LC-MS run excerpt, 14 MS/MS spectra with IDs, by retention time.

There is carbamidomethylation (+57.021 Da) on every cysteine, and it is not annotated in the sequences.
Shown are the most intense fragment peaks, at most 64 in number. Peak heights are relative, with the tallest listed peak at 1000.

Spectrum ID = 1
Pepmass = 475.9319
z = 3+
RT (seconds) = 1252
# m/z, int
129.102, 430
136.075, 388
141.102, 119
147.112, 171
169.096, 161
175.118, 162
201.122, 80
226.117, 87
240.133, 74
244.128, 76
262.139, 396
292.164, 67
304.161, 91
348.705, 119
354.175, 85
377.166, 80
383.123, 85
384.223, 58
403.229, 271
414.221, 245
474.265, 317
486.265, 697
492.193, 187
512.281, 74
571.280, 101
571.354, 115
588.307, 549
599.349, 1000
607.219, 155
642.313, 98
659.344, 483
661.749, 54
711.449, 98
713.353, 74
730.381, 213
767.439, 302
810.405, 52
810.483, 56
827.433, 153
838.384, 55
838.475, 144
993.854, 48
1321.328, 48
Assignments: y1 (175.12) | y2 (304.16) | y3 (403.23) | y4 (474.27) | y5 (588.31) | y6 (659.34) | y7 (730.38) | y8 (827.43) | y8++ (414.22) | b4 (486.27) | b5 (599.35) | b6++ (348.71) | b7 (767.44) | b7++ (384.22) | b8 (838.48) | b10++ (512.28) | y5-NH3 (571.28) | y6-NH3 (642.31) | y7-NH3 (713.35) | y8-NH3 (810.41) | a5 (571.35) | a8 (810.48) | int(PA-CO) (141.10) | int(PA) (169.10) | int(PAA) (240.13) | int(PAAN) (354.18)
Candidate peptides: {"VRTEIPAANAVER": "confident, 99%"}

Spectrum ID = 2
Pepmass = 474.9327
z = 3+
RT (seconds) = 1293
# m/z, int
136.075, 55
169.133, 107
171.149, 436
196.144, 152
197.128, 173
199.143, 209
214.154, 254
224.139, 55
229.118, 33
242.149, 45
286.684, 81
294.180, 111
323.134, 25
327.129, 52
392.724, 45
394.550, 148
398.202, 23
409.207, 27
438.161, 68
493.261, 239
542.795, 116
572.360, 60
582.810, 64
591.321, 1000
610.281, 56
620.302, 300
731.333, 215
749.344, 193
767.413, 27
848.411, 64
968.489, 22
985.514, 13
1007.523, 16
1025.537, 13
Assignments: y5 (572.36) | y5++ (286.68) | y7++ (392.72) | y9 (985.51) | y9++ (493.26) | y10++ (542.80) | y11++ (591.32) | y11+++ (394.55) | b2 (242.15) | y7-NH3 (767.41) | y9-NH3 (968.49) | y11-NH3++ (582.81) | b2-H2O (224.14) | a2 (214.15) | int(PV-CO) (169.13) | int(PV) (197.13) | int(DL) (229.12) | int(NPD) (327.13) | int(PVSN) (398.20) | int(PVSNPD) (610.28)
Candidate peptides: {"QIPVSNPDLAGRR": "probable, 90%"}
Another precursor seems to contribute: VVEPNDFK, charge 2, m/z 474.25; its peaks: b2 (199.14) | y2 (294.18) | y3 (409.21) | y5 (620.30) | y6 (749.34) | y7 (848.41)

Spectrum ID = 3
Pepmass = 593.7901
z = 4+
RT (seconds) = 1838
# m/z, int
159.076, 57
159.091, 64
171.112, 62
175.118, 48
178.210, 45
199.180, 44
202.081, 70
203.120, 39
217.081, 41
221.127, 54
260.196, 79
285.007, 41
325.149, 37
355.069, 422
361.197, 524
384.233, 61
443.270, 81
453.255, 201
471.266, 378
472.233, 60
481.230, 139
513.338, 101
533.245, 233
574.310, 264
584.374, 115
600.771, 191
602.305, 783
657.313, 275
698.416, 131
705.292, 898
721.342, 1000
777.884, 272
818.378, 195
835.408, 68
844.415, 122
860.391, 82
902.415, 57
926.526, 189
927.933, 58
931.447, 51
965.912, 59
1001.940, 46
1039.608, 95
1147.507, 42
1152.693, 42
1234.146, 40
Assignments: y1 (175.12) | y2 (361.20) | y4 (533.25) | y6 (705.29) | y7 (818.38) | b10++ (600.77) | b11++ (657.31) | b12++ (721.34) | b12+++ (481.23) | b13++ (777.88) | int(LG) (171.11) | immonium W (159.09)
Candidate peptides: {"TTVEQHHTHELQLLGDGDWR": "probable, 90%"}

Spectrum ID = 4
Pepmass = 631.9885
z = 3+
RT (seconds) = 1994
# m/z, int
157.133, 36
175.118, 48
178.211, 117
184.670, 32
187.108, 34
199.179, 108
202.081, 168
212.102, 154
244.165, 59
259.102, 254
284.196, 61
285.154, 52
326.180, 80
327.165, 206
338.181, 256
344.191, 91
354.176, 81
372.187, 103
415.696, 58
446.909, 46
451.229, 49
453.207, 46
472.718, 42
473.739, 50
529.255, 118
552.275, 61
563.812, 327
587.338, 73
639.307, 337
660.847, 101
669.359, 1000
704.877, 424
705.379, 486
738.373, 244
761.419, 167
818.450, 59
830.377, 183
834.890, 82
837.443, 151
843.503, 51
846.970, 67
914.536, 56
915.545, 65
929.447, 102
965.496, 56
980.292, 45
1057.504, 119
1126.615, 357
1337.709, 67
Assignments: y1 (175.12) | y2 (338.18) | y3 (453.21) | y4 (552.28) | y5 (639.31) | y6 (738.37) | y7 (837.44) | y8 (965.50) | b7 (830.38) | b7++ (415.70) | b8 (929.45) | b9 (1057.50) | b9++ (529.26) | a2 (199.18)
Candidate peptides: {"LICRDGDVQVVSVDYR": "confident, 99%"}
Another precursor seems to contribute: SNGLLAPNPDAQAEVLRK, charge 3, m/z 631.68; its peaks: b2 (202.08) | b3 (259.10) | b4 (372.19) | y7 (843.50) | y8 (914.54) | y10 (1126.62) | y12 (1337.71)

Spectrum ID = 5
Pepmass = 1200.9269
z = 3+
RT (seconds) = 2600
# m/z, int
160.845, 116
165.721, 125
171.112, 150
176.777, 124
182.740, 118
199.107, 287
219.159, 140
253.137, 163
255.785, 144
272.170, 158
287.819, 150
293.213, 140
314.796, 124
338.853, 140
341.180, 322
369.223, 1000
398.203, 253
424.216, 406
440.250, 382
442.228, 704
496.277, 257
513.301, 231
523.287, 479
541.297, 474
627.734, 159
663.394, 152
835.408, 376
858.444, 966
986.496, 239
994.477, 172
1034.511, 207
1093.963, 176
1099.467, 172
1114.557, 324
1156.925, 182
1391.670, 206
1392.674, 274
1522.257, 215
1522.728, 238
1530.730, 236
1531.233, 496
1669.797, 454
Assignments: y2 (272.17) | y3 (369.22) | y7 (858.44) | y8 (986.50) | y9 (1114.56) | y15 (1669.80) | y15++ (835.41) | y29++ (1530.73) | b2 (199.11) | b5 (442.23) | b6 (541.30) | b5-H2O (424.22) | b6-H2O (523.29) | a2 (171.11) | a6 (513.30) | int(PTAA) (341.18) | int(PTQA) (398.20) | int(PTAAV) (440.25) | y29++ 13C (1531.23)
Candidate peptides: {"TPTAAVPVAGHTGTSWPTQAPTGGGWQQPYTQPPR": "probable, 90%"}

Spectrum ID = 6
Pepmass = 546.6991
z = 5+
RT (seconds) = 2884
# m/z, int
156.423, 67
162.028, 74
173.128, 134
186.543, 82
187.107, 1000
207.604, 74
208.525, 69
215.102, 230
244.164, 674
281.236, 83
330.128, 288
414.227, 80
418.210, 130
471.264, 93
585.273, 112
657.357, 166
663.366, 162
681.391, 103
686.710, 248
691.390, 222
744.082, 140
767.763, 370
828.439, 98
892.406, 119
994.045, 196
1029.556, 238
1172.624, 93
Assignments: y2 (244.16) | y8 (828.44) | y9++ (471.26) | y20+++ (691.39) | y22+++ (744.08) | y23+++ (767.76) | b2 (215.10) | b3 (330.13) | a2 (187.11)
Candidate peptides: {"DVDVAGTAVGRGELVVLHIAGANRDPK": "probable, 90%"}

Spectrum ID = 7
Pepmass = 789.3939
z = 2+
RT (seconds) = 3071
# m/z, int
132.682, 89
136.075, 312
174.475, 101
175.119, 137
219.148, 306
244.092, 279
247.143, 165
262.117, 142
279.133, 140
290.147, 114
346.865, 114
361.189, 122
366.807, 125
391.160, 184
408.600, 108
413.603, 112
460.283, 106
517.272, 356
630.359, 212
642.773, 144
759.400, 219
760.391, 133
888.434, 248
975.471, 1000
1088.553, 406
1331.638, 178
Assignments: y1 (175.12) | y2 (290.15) | y5 (517.27) | y6 (630.36) | y7 (759.40) | y8 (888.43) | y9 (975.47) | y10 (1088.55) | y12 (1331.64) | b2 (247.14) | b3 (361.19) | a2 (219.15) | int(NE) (244.09) | int(FN) (262.12) | int(FNE) (391.16)
Candidate peptides: {"VFNELSEELGGIDR": "confident, 99%"}

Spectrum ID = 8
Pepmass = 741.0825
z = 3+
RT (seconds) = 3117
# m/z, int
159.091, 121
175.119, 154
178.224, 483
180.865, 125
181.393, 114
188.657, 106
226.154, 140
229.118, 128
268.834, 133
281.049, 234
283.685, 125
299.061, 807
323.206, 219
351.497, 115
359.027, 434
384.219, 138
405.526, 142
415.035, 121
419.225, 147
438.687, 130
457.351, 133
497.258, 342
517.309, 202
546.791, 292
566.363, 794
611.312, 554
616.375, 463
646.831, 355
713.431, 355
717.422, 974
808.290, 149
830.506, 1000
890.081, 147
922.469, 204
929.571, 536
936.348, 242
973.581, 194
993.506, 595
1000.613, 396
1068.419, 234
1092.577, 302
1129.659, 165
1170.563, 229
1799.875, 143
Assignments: y1 (175.12) | y4 (517.31) | y5 (616.38) | y6 (717.42) | y7 (830.51) | y8 (929.57) | y9 (1000.61) | y10 (1129.66) | b11 (922.47) | b12 (993.51) | b12++ (497.26) | b13 (1092.58) | b13++ (546.79) | b14++ (611.31) | b15++ (646.83) | int(VE) (229.12)
Candidate peptides: {"AALGHSLGSAGAVEAVLTVQTLR": "probable, 90%"}

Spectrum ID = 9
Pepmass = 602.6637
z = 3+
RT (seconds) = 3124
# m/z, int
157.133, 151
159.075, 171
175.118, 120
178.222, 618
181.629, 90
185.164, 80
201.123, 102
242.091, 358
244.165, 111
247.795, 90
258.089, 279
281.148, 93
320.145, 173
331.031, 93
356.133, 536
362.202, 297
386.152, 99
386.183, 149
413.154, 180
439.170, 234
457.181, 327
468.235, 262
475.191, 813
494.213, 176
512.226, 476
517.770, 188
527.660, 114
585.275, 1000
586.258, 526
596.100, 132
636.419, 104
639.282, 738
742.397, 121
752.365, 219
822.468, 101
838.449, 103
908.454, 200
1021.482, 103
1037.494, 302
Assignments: y1 (175.12) | y5 (639.28) | y5++ (320.15) | y6 (752.37) | y8 (908.45) | y9 (1037.49) | b2 (159.08)
Candidate peptides: {"TGATLLLVEGVIPDHDR": "probable, 90%"}

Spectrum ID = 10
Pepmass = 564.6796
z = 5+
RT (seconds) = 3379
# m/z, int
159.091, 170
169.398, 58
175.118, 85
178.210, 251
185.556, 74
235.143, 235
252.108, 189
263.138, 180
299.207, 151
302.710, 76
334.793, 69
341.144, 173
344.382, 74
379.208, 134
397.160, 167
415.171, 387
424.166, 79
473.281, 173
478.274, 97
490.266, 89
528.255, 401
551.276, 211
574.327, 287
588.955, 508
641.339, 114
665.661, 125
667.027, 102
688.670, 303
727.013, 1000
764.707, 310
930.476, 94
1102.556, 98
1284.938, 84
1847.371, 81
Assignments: y1 (175.12) | y3 (379.21) | y4 (478.27) | y14+++ (588.96) | y17+++ (688.67) | y18+++ (727.01) | y19+++ (764.71) | b2 (252.11) | b3 (415.17) | b4 (528.26) | b5 (641.34) | b16+++ (665.66) | b3-H2O (397.16)
Candidate peptides: {"HNYLLDAIDHRFDRIDESMVFGR": "probable, 90%"}

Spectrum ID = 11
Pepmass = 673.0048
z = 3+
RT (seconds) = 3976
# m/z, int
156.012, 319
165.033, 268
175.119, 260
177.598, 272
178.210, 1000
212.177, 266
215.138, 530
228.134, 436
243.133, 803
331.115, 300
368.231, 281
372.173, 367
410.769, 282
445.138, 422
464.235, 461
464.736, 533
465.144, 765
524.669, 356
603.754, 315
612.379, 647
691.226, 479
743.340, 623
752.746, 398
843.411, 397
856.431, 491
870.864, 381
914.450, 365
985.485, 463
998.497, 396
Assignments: b2 (243.13) | b3 (372.17) | b6 (743.34) | b7 (856.43) | b9 (998.50) | a2 (215.14)
Candidate peptides: {"IEELEEIAAAVQDTEKAAS": "probable, 90%"}

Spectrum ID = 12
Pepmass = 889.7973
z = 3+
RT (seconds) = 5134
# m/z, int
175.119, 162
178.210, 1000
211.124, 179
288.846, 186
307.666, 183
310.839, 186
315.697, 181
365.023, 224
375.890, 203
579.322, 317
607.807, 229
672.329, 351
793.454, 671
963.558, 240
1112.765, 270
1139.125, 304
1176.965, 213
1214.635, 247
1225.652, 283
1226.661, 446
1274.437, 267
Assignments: y1 (175.12) | y5 (579.32) | y7 (793.45) | y9 (963.56) | y11 (1225.65) | b12++ (607.81) | b13++ (672.33)
Candidate peptides: {"VAGDATRLPFADEVFDAVTISFGLR": "probable, 90%"}

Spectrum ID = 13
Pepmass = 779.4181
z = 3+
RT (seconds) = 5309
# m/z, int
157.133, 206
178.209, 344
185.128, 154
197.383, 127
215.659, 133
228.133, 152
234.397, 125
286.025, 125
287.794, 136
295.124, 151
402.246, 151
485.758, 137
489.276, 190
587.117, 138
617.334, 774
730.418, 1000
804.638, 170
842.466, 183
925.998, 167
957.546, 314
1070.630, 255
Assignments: y4 (402.25) | y5 (489.28) | y6 (617.33) | y7 (730.42) | y9 (957.55) | y10 (1070.63) | b2 (185.13) | a2 (157.13) | int(LN) (228.13)
Candidate peptides: {"ALELGCGTGFFLLNLIQSGVAR": "probable, 90%"}

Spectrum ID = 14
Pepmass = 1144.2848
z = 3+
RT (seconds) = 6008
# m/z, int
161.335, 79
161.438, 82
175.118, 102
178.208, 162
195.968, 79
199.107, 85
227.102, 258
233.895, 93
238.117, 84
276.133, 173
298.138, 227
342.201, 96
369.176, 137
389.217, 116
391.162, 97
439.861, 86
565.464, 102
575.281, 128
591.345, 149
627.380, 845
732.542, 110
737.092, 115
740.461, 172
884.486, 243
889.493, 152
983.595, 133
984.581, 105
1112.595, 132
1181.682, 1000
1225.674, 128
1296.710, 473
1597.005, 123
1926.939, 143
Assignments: y1 (175.12) | y5 (627.38) | y6 (740.46) | y11 (1181.68) | y11++ (591.35) | y12 (1296.71) | b3 (276.13) | b4 (389.22) | b6 (575.28) | b9 (884.49) | b11 (1112.60) | b12 (1225.67) | int(PT) (199.11) | int(PE) (227.10) | int(PEA) (298.14) | int(ILD) (342.20) | int(PEAA) (369.18)
Candidate peptides: {"AGFIADPVILDLIEADPEAAIDPTGSVLPELIR": "probable, 90%"}

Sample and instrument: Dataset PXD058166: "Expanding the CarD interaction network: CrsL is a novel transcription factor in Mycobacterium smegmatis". The specimen is from Mycolicibacterium smegmatis. FLAG pull-downs were used to find interaction partners of the essential transcription factor CarD and of ApeB in Mycobacterium smegmatis. Eluates from CarD-FLAG, ApeB-FLAG and untagged wild-type strains were analysed at exponential and stationary growth phase, one run each. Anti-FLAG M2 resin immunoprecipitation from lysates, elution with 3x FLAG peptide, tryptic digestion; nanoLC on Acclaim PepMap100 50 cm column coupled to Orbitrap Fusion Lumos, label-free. The sample: material: cells; genotype: ApeB-FLAG; treatment: anhydrotetracycline induction; dose: 10 ng/mL anhydrotetracycline; time: stationary phase (24 h); medium: Middlebrook 7H9 with 0.2% glycerol and 0.05% Tween 80; extract: anti-FLAG immunoprecipitation eluate. Protease: trypsin. Acquired on Orbitrap Fusion Lumos with HCD.